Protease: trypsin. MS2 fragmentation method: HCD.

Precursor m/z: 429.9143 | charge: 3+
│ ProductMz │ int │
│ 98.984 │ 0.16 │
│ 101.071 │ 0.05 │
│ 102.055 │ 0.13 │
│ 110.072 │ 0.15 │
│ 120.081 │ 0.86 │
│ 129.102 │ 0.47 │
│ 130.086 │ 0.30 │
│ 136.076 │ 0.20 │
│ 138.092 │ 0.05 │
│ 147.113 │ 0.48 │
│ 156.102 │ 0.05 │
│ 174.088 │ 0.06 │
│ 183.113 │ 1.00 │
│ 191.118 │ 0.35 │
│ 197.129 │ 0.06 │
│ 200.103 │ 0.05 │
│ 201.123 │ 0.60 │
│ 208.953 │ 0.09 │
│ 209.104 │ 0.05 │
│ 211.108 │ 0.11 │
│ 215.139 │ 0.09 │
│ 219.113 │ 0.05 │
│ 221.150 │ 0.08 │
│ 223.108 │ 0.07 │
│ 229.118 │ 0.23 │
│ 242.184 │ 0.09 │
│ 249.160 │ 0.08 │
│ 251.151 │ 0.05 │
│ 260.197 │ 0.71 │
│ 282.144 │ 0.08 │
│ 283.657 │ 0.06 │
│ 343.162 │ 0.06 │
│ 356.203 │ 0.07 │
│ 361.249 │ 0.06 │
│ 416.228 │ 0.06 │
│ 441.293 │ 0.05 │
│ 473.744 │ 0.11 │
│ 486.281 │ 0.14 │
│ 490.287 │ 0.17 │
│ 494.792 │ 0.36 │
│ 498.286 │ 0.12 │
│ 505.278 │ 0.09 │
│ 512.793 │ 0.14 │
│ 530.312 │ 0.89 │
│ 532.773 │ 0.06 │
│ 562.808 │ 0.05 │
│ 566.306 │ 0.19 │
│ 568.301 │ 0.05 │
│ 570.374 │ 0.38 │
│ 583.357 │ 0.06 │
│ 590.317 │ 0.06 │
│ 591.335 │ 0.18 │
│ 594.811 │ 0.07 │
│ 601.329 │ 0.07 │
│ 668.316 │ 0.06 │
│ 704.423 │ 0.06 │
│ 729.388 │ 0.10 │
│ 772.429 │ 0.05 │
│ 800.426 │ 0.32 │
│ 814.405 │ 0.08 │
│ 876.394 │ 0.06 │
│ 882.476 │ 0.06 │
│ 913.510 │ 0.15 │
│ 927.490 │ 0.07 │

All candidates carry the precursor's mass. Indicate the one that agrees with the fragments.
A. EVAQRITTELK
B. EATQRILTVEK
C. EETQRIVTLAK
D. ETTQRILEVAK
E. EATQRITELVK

EVAQRITTELK, candidate A. Match counts for b and y ions: 8 for A, 2 for B, 1 for C, 2 for D and 2 for E.

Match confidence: very high, 99%
Ion assignments: 147.113 y1, 260.197 y2, 490.287 y4, 591.335 y5, 704.423 y6, 494.792 y8(2+), 530.312 y9(2+), 229.118 b2, 129.102 y1-H2O, 130.086 y1-NH3, 242.184 y2-H2O, 486.281 y8-NH3(2+), 211.108 b2-H2O, 282.144 b3-H2O, 566.306 b5-H2O, 283.657 b5-H2O(2+), 882.476 b8-NH3, 102.055 a1, 201.123 a2, 197.129 internal-IT-H2O, 200.103 internal-AQ, 215.139 internal-IT, 356.203 internal-AQR, 101.071 Q immonium